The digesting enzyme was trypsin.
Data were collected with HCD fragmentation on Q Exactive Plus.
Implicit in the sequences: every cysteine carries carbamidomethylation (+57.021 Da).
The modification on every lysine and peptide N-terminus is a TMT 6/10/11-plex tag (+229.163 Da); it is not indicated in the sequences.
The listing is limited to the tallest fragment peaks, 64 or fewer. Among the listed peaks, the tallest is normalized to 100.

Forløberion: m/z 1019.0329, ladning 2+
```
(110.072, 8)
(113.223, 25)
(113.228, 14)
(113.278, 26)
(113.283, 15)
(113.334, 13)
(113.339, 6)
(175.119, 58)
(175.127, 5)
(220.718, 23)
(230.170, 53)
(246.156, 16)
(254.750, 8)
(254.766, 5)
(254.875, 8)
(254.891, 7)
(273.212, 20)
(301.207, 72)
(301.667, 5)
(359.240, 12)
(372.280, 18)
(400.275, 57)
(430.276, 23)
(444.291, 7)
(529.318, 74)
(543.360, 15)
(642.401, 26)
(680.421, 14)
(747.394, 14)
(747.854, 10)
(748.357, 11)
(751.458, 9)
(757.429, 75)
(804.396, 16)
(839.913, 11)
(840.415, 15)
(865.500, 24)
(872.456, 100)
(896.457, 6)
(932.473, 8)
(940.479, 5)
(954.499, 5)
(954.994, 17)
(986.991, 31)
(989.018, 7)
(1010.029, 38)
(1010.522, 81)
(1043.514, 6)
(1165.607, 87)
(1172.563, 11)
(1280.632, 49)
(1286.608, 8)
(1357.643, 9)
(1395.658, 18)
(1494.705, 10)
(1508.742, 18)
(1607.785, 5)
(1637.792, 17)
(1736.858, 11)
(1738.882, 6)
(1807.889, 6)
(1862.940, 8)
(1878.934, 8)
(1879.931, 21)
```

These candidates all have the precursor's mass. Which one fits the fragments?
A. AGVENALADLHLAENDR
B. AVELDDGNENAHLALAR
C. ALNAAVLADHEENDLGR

B, i.e. AVELDDGNENAHLALAR.

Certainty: firm
Fragment annotation:
110.072,imm H
175.119,y1
230.170,intact tag
246.156,y2
273.212,a1
301.207,b1
359.240,y3
372.280,a2
400.275,b2
430.276,y4
529.318,b3
543.360,y5
642.401,b4
680.421,y6
747.854,b12++
748.357,b12++ isotope
751.458,y7
757.429,b5
804.396,b13++
839.913,b14++
840.415,b14++ isotope
865.500,y8
872.456,b6
896.457,b15++
1010.029,parent-H2O++
1010.522,parent-NH3++
1043.514,b8
1165.607,y11
1172.563,b9
1280.632,y12
1286.608,b10
1357.643,b11
1395.658,y13
1494.705,b12
1508.742,y14
1607.785,b13
1637.792,y15
1736.858,y16
1862.940,b16